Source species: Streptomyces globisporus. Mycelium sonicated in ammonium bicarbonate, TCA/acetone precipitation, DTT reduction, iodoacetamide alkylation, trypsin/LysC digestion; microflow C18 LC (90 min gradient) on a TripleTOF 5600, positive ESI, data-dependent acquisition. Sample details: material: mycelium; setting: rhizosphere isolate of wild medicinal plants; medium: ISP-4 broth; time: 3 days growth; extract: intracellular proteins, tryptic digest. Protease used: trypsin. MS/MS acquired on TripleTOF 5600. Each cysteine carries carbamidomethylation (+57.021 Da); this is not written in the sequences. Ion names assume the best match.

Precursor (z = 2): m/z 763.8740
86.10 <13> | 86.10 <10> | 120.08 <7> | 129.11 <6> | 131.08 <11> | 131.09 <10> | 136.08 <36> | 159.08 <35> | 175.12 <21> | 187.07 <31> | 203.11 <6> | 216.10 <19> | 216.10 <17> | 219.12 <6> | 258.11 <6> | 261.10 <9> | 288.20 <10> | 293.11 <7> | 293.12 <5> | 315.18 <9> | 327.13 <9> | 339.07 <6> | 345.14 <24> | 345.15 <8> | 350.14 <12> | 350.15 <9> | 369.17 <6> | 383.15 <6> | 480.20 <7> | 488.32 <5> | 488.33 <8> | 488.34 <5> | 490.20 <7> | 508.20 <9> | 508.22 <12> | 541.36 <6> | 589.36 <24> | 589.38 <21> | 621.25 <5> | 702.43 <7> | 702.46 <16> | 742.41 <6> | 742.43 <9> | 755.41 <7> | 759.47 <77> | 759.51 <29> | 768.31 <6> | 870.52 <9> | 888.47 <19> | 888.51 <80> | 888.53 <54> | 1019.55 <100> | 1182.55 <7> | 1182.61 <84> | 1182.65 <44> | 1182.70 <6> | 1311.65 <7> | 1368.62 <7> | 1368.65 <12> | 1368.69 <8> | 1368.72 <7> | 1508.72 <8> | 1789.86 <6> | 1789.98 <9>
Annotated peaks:
ion	m/z
y2 +IR	288.20
y4 +SI	488.32
y5 +T	589.36
y6 +L	702.46
y7 +G	759.47
y8 +E	888.51
y9 +M	1019.55
y10 +Y	1182.61
y11 +E	1311.65
y12 +G	1368.69
b2 +SA	159.08
b3 +G	216.10
b4 +E	345.14
b5 +Y	508.20
y7-NH3	742.43
y8-H2O	870.52
b4-H2O	327.13
b5-H2O	490.20
a2	131.08
a5	480.20
int. AGE	258.11
int. EY	293.11
Imm-L/I	86.10
Imm-Y	136.08
Candidate: SAGEYMEGLTSIIR
Certainty: high, 99%
Next best: none found
Mods: none
Elemental formula: C65H107N17O23S
Theoretical neutral mass: 1525.7446 Da
Mass error: -7.3 ppm
Backbone bonds with an ion: 10 of 13
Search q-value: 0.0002
Neutral mass: 1525.733 Da
Stretches of unproven order: S1-A2, S11-I12, I13-R14